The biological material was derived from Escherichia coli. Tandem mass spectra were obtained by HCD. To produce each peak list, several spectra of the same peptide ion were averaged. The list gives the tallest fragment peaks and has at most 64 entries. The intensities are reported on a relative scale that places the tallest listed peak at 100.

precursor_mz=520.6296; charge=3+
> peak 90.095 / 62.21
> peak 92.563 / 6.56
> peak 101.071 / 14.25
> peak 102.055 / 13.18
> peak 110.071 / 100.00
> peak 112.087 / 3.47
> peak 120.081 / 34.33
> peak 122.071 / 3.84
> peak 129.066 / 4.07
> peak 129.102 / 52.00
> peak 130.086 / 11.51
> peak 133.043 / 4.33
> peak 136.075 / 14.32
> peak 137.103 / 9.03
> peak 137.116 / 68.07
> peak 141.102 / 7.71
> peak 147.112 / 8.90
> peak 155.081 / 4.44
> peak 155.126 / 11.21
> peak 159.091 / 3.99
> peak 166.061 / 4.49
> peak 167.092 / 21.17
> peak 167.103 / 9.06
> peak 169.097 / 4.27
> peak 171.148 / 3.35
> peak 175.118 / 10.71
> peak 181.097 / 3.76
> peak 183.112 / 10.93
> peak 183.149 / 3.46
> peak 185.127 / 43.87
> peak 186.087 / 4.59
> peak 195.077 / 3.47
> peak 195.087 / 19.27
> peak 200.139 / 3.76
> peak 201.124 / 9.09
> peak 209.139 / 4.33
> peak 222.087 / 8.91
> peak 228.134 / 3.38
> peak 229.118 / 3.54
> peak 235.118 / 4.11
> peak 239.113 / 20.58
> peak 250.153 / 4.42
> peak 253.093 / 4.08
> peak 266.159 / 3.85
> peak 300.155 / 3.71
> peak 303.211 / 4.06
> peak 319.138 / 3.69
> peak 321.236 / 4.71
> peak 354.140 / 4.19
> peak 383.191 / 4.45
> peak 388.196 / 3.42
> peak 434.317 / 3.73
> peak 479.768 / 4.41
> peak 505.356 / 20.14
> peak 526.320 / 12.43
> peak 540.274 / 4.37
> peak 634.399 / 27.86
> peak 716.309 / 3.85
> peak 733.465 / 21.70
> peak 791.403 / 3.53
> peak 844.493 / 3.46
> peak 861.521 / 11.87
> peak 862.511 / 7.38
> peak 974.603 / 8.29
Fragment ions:
101.071  Imm-Q
102.055  Imm-E
110.071  Imm-H
112.087  Imm-R-NH3
175.118  y(1)
239.113  b(2)
354.140  b(3)
Interpretation: THDNKLQVEAIK(+8)R (prob. 0.90)
Modified residues: a heavy SILAC label on K12 | Chemical formula: C60[13C]6H114N20[15N]2O21 | Monoisotopic mass: 1558.8671 Da | Explained intensity: 21% | Cleavages seen: 3 of 12 | Protein match: Aspartate carbamoyltransferase regulatory chain (pyrI, P0A7F3) | Protein positions: 2-14 | Protein's organism: Escherichia coli | Stretches of unproven order: T1-H2, N4-K12